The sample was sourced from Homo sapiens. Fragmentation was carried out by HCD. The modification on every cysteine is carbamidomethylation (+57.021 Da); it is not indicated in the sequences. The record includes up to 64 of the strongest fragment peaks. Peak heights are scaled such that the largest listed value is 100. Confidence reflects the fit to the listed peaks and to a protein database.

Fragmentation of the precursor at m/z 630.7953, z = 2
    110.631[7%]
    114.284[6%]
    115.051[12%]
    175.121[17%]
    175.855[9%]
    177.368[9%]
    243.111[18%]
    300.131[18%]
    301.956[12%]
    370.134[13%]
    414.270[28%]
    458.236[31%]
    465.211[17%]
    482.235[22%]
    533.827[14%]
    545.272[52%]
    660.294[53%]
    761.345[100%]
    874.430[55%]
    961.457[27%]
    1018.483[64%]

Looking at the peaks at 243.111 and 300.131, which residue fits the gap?
The spacing comes out at 57.020. That corresponds to glycine (G), residue mass 57.021.

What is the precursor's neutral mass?
1259.576 Da, the result of (m/z minus 1.00728) times 2.

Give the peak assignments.
  115.051 b2
  175.121 y1
  243.111 b3
  300.131 b4
  370.134 b5-NH3
  458.236 y4
  482.235 b6-H2O
  545.272 y5
  660.294 y6
  761.345 y7
  874.430 y8
  961.457 y9
  1018.483 y10

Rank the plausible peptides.
1) GGQGSLTDSGPER: 0.99